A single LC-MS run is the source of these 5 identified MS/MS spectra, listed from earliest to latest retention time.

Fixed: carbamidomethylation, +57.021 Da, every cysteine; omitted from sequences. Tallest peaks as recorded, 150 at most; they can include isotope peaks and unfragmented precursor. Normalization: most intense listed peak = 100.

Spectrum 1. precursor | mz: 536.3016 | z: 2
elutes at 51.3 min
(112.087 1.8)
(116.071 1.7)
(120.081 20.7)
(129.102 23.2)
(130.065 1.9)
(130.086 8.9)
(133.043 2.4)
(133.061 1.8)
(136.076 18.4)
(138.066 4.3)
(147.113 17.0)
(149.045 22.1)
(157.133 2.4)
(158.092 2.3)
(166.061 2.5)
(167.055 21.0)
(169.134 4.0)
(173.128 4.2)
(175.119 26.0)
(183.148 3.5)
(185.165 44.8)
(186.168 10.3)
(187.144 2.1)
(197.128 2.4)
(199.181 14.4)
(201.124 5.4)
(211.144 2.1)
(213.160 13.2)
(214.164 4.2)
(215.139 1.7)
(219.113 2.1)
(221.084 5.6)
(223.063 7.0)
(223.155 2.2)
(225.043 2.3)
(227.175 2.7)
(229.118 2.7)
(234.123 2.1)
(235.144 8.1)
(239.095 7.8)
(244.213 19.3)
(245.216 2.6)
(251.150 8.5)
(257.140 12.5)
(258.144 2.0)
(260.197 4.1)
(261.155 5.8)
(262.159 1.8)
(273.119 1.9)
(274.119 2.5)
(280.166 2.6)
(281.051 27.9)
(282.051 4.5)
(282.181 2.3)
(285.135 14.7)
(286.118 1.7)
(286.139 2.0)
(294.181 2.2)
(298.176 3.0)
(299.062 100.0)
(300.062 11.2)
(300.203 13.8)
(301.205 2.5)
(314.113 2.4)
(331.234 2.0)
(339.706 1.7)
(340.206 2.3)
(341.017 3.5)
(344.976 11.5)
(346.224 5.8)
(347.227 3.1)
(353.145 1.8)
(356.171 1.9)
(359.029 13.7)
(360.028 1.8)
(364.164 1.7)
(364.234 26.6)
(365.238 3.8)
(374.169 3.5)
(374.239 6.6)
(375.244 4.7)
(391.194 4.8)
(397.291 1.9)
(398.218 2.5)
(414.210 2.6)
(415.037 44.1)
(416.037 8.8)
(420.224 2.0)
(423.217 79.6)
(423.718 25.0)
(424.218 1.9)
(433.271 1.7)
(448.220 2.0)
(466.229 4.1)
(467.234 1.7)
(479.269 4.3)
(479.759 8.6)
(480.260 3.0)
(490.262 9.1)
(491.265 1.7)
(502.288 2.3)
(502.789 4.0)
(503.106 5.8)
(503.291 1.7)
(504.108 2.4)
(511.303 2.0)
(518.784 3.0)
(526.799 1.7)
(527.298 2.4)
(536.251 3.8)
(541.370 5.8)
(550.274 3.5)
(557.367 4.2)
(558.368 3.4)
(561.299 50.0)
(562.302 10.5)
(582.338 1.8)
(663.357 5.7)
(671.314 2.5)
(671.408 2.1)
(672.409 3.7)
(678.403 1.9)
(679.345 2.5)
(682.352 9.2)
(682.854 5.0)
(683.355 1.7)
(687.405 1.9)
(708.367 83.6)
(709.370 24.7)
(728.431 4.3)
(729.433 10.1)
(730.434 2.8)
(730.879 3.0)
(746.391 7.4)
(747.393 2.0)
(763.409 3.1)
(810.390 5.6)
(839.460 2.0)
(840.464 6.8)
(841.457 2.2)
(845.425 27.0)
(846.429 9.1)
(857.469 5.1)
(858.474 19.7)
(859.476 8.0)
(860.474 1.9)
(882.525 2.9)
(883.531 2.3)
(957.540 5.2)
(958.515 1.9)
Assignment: LLHFAVTDR, 99%
Ion assignments: y6 708.37 | y7(2+) 423.22 | y5 561.30 | y7 845.43 | b3 364.23 | y1 175.12 | y7(2+) 13C 423.72 | y6 13C 709.37 | imm(F) 120.08 | a2 199.18 | y5 13C 562.30 | y4 490.26 | y7 13C 846.43 | y8(2+) 479.76 | b3-H2O 346.22 | y3 391.19 | b3 13C 365.24 | y3-NH3 374.17 | y8(2+) 13C 480.26 | b2 227.18 | y7-H2O(2+) 414.21 | int LHF 398.22 | prec-H2O(2+) 527.30 | y1-NH3 158.09 | b4 511.30 | y8 958.52 | y7(2+) 13C2 424.22 | y2-NH3 273.12 | int HFA 356.17 | b5 582.34 | imm(R-NH3) 112.09 | y4 13C 491.27
Likely also present: LVEGPSILNK, 2+, precursor 535.32. Ions: y1 147.11 | b2 213.16 | y2 261.16 | y3 374.24 | y6 671.41 | y7 728.43 | y8 857.47

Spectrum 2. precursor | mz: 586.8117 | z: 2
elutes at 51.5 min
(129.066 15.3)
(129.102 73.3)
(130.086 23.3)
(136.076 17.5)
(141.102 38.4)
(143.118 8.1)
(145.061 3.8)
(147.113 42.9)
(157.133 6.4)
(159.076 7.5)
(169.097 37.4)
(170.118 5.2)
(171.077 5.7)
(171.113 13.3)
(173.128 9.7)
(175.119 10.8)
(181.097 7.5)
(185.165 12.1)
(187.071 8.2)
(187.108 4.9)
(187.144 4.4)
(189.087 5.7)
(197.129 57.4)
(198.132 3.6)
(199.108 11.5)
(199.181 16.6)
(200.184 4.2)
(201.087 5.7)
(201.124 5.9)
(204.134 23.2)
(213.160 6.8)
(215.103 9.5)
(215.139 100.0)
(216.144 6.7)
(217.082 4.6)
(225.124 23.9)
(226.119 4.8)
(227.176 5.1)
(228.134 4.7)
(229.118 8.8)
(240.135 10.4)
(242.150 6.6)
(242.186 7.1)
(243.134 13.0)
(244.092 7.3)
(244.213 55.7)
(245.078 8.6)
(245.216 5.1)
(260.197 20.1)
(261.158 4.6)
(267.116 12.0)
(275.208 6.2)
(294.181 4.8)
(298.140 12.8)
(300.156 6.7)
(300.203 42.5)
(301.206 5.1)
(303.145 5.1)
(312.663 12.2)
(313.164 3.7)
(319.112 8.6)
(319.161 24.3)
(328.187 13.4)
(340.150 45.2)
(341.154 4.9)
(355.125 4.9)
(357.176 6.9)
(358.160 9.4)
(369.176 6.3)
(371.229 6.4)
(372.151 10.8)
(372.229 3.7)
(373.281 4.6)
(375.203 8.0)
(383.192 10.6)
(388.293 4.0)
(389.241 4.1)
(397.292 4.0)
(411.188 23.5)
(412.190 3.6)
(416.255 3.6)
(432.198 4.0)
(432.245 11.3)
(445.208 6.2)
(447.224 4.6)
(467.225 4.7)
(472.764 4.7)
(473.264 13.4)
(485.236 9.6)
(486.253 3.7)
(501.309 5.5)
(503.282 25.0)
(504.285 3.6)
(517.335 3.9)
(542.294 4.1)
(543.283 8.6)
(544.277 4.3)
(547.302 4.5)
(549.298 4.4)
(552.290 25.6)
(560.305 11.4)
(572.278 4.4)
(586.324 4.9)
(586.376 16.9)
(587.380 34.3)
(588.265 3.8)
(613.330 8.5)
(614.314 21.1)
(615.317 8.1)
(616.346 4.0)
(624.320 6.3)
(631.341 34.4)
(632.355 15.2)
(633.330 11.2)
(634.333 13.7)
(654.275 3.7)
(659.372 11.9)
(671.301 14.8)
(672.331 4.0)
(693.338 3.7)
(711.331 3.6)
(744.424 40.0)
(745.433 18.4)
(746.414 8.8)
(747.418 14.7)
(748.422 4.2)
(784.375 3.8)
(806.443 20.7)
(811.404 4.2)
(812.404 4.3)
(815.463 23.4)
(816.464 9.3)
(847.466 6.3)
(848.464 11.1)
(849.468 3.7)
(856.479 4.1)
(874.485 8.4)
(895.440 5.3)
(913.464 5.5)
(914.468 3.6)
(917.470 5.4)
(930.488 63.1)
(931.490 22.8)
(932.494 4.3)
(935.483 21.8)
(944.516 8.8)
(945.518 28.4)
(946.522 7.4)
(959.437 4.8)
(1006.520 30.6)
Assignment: EIDALQNEIK, 99%
Ion assignments: a2 215.14 | y1-H2O 129.10 | y8 930.49 | b3-H2O 340.15 | y1 147.11 | y6 744.42 | y5 631.34 | y4 503.28 | b2-H2O 225.12 | b4-H2O 411.19 | y7 815.46 | y1-NH3 130.09 | y8 13C 931.49 | y5-NH3 614.31 | y2 260.20 | y6 13C 745.43 | b2 243.13 | int QNE 372.15 | int LQNE 485.24 | b3 358.16 | y7 13C 816.46 | y5-H2O 613.33 | y2-H2O 242.19 | int NEI 357.18 | int IDA 300.16 | a2 13C 216.14 | y3-H2O 371.23 | y8-NH3 913.46 | b3-H2O 13C 341.15 | y8 13C2 932.49 | y3 389.24 | y4-NH3 486.25 | b4-H2O 13C 412.19 | y4 13C 504.29 | y8-NH3 13C 914.47
Likely also present: APAEFVQIDGK, 2+, precursor 587.81. Ions: b2 169.10 | y2 204.13 | b3 240.14 | y3 319.16 | b4 369.18 | y4 432.25 | y5 560.31 | b6 615.32 | y6 659.37 | y7 806.44 | y8 935.48 | y9 1006.52

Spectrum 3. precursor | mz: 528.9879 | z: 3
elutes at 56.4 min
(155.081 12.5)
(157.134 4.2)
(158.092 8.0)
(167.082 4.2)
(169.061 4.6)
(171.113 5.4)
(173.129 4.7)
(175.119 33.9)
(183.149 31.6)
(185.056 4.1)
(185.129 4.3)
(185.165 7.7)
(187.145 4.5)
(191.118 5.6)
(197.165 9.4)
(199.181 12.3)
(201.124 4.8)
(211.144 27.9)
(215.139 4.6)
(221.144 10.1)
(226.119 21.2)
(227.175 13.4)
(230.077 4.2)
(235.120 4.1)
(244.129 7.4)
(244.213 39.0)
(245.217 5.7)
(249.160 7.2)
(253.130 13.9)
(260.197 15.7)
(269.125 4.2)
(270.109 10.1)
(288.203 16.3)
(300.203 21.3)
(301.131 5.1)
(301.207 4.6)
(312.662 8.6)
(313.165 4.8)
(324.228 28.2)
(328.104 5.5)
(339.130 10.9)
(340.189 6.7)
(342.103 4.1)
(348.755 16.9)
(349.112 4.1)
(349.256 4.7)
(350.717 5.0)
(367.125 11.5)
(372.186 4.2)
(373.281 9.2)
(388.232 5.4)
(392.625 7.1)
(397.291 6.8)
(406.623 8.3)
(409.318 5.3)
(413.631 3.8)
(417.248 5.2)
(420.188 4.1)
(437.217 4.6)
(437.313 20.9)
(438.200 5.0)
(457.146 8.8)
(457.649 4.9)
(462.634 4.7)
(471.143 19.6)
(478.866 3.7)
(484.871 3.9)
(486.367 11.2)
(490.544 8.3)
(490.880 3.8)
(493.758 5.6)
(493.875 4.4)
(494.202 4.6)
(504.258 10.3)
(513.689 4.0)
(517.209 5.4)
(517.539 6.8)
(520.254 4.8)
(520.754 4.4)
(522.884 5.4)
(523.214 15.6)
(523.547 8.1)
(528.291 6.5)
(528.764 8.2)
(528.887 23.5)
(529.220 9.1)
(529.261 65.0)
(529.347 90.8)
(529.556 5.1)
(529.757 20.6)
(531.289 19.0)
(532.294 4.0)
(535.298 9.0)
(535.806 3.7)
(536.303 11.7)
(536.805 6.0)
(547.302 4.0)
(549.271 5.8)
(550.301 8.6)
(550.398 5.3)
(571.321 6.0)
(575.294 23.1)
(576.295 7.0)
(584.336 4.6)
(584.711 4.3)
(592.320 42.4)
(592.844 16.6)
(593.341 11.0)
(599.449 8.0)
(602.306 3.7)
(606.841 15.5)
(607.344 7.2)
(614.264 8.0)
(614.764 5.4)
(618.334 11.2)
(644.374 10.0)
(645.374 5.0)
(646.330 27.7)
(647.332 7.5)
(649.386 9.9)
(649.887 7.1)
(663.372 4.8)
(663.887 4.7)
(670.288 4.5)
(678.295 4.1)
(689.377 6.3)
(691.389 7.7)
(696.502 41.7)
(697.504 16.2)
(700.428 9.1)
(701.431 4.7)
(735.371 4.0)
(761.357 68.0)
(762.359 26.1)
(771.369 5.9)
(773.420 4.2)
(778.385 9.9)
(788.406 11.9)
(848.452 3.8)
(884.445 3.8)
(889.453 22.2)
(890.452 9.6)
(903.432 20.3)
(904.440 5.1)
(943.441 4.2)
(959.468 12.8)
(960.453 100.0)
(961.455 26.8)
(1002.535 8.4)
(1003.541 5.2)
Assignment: AREFAADKPIILLK, 99%
Ion assignments: b7 761.36 | y6 696.50 | int PII 324.23 | b6 646.33 | b7 13C 762.36 | b5 575.29 | b8 889.45 | int PIIL 437.31 | y6(2+) 348.76 | y6 13C 697.50 | y2 260.20 | b11(2+) 606.84 | y4 486.37 | a6 618.33 | b4 504.26 | b8 13C 890.45 | y3 373.28 | b10(2+) 550.30 | y5 599.45 | b6 13C 647.33 | b11(2+) 13C 607.34 | b5 13C 576.30 | b9(2+) 493.76 | int PIILL 550.40 | y6(2+) 13C 349.26 | y3(2+) 187.15 | a5 547.30

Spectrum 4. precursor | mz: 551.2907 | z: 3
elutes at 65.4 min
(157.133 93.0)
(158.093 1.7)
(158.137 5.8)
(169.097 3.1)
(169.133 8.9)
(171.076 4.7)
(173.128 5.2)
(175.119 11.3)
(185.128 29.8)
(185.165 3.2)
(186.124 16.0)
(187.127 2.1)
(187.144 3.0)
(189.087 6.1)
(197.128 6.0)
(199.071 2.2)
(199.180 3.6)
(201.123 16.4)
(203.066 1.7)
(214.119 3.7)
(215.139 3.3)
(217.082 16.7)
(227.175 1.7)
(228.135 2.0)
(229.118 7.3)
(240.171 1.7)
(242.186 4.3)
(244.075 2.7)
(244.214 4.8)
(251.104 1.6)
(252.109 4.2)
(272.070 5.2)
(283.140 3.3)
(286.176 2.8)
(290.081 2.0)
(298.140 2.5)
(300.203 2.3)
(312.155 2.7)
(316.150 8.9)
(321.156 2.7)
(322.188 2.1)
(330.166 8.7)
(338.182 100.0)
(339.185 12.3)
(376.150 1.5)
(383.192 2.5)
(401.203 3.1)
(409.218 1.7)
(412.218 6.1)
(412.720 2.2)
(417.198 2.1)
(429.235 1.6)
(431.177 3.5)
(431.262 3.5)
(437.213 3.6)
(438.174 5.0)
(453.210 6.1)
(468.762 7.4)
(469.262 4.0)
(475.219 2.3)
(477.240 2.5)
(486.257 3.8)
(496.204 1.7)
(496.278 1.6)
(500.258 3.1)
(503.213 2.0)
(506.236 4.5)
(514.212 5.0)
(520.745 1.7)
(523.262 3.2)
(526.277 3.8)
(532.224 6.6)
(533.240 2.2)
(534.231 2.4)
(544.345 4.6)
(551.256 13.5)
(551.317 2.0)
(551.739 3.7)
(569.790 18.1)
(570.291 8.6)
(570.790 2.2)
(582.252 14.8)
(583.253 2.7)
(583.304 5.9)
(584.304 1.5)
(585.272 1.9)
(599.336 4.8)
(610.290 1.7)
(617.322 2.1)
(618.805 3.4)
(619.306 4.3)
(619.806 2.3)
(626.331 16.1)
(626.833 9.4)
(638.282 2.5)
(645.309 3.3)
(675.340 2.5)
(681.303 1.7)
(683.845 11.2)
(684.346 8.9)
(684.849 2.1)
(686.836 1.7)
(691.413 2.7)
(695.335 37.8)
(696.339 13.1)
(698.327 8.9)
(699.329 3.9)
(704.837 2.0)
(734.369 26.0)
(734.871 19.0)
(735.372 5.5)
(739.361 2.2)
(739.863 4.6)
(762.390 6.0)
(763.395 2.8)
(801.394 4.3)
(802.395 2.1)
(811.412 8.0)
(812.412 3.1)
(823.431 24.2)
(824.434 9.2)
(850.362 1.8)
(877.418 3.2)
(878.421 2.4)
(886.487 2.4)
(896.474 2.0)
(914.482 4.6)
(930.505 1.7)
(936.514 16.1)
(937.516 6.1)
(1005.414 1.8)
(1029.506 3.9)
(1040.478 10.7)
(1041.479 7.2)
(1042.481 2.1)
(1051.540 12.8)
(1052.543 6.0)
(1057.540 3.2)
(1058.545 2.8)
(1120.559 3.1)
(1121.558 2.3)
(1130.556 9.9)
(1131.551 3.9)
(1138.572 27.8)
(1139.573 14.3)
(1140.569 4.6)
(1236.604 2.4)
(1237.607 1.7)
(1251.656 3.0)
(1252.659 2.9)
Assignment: ALTDISDLKLEDYR, 99%
Ion assignments: y2 338.18 | a2 157.13 | y5 695.34 | b2 185.13 | y9 1138.57 | y12(2+) 734.37 | y6 823.43 | y12(2+) 13C 734.87 | y9(2+) 569.79 | int TD 217.08 | int IS 201.12 | y7 936.51 | y10(2+) 626.33 | y4 582.25 | y9 13C 1139.57 | y5 13C 696.34 | y8 1051.54 | y2 13C 339.19 | y1 175.12 | y11(2+) 683.85 | y10(2+) 13C 626.83 | y6 13C 824.43 | int DIS 316.15 | y11(2+) 13C 684.35 | int LTD 330.17 | y9(2+) 13C 570.29 | b8-H2O 811.41 | y7(2+) 468.76 | int DI 229.12 | int TD-CO 189.09 | y3 453.21 | y7 13C 937.52 | y6(2+) 412.22 | y8 13C 1052.54 | int LT-H2O 197.13 | b6-H2O 583.30 | a2 13C 158.14 | y12(2+) 13C2 735.37 | int IS-CO 173.13 | y9 13C2 1140.57 | int LK 242.19 | y7(2+) 13C 469.26 | y8(2+) 526.28 | int KLED 486.26 | int DISD 431.18 | int LT 215.14 | b8-H2O 13C 812.41 | y9-H2O 1120.56 | b4 401.20 | int LT-CO 187.14 | y10 1251.66 | y10 13C 1252.66 | b3 286.18 | y2-NH3 321.16 | int LTD-H2O 312.16 | y4 13C 583.25 | int DIS-H2O 298.14 | b4-H2O 383.19 | y9-H2O 13C 1121.56 | y6(2+) 13C 412.72 | y9(2+) 13C2 570.79 | int TD-H2O 199.07 | y11(2+) 13C2 684.85 | int TDIS 417.20 | y10-H2O(2+) 617.32 | y1-NH3 158.09 | int SD 203.07 | b5-H2O 496.28 | int ISDL 429.24 | b6-H2O 13C 584.30
Likely also present: NVSLPVYDYVTHSR, 3+, precursor 550.62. Ions: b2 214.12 | y4 500.26 | y6 762.39 | y7 877.42 | y8 1040.48 | y10 1236.60

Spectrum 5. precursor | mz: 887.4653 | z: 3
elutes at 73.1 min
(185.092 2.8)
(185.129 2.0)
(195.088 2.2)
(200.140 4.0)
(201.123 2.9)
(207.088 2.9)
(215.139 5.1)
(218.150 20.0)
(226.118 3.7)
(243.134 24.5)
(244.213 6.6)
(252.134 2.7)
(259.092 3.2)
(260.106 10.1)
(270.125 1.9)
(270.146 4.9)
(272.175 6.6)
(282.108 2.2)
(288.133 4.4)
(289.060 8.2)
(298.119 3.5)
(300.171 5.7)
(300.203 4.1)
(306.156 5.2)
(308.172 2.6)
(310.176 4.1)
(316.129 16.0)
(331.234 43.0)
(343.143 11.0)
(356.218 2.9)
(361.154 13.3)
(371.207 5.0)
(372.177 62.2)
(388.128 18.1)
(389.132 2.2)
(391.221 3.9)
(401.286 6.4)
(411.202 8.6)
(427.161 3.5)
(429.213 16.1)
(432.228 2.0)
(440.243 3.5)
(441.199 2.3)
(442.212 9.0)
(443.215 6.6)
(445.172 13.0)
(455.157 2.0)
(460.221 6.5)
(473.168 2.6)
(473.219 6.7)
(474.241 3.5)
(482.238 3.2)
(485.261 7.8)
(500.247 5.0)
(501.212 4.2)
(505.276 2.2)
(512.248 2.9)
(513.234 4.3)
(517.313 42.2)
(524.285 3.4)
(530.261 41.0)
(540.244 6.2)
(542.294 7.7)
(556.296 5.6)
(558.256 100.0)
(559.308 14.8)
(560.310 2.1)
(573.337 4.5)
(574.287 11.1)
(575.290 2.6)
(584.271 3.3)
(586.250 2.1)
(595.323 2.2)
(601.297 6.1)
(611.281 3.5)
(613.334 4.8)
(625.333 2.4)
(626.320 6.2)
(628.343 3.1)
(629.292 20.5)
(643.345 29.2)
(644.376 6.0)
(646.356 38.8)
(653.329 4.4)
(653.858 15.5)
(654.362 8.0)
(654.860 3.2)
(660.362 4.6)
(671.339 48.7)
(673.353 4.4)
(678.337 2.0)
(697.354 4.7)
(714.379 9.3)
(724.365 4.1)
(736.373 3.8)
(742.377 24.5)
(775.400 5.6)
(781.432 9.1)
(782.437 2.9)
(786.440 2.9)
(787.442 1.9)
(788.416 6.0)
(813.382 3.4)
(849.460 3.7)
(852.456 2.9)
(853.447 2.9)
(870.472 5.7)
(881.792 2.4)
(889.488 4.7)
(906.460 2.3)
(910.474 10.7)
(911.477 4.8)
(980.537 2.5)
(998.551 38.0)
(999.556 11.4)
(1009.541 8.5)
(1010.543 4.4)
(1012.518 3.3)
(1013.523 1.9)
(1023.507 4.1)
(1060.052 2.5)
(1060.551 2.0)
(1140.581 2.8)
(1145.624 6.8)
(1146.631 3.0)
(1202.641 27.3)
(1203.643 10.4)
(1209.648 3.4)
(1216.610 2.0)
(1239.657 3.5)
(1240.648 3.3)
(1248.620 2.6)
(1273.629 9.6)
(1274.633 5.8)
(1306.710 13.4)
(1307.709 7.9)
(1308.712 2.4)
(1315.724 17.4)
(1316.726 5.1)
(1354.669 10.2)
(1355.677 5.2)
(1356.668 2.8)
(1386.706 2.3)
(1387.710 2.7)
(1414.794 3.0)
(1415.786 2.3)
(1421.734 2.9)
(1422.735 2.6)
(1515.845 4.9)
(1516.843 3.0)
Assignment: ATANAIGHIYQVDPSLVEHAGDILR, 90%
Ion assignments: b5 429.21 | y12(2+) 653.86 | y12 1306.71 | y8 910.47 | b13 1354.67 | y7 781.43 | b5-H2O 411.20 | y9 1009.54 | y12(2+) 13C 654.36 | y12 13C 1307.71 | b6 542.29 | y3 401.29 | y6 644.38 | b13 13C 1355.68 | y8 13C 911.48 | y5 573.34 | y9 13C 1010.54 | y7(2+) 391.22 | b8 736.37 | b9 849.46 | b3-H2O 226.12 | b12 1239.66 | y11 1209.65 | b6-H2O 524.29 | b10 1012.52 | y12(2+) 13C2 654.86 | y7 13C 782.44 | y13 1421.73 | b11 1140.58 | y13 13C 1422.74 | y19(2+) 1060.05 | y12 13C2 1308.71 | prec-NH3(3+) 881.79 | y16(2+) 906.46 | y9(2+) 505.28 | y19(2+) 13C 1060.55 | b10 13C 1013.52
Likely also present: VCTVIGFPLGATPSEVK, 2+, precursor 887.97. Ions: b2 260.11 | b3 361.15 | b4 460.22 | y5 559.31 | y8 788.42 | y10 998.55 | y11 1145.62 | y12 1202.64 | y13 1315.72 | y14 1414.79 | y15 1515.85

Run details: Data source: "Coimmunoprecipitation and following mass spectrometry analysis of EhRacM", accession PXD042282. Taxonomy: Entamoeba histolytica HM-1:IMSS. Sample details: strain: HM-1:IMSS; material: trophozoites; genotype: HA-EhRacM overexpression; treatment: DSP crosslinking; medium: BIS medium; extract: anti-HA co-immunoprecipitation eluate. The digest was prepared with trypsin. What were the spectra measured on? Orbitrap Fusion Lumos.